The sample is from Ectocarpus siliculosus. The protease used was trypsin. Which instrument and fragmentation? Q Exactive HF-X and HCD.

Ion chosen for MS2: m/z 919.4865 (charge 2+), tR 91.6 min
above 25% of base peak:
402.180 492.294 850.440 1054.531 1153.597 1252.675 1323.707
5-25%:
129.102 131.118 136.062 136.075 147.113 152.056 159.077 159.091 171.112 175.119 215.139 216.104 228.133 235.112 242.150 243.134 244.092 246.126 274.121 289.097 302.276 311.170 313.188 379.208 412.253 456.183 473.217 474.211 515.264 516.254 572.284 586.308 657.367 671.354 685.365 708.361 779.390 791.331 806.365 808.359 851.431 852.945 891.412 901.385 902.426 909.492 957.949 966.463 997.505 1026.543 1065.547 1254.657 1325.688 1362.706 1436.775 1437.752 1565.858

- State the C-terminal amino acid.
  Arginine, written R.

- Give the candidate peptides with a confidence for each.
  IC(+57.02)QLAVVGFAATDLGFR 0.99

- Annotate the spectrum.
  171.11: internal AV
175.12: y1
242.15: internal QL
246.13: a2
274.12: b2
289.10: internal C(+57.02)Q
313.19: internal QLA
379.21: y3
402.18: b3
412.25: internal QLAV
473.22: internal C(+57.02)QLA
492.29: y4
515.26: b4
586.31: b5
685.37: b6
708.36: y6
779.39: y7
850.44: y8
997.51: y9
1054.53: y10
1153.60: y11
1252.68: y12
1323.71: y13
1436.78: y14

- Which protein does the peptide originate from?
  Light harvesting complex protein (LHCP34, D7FWB9), residues 87 to 103.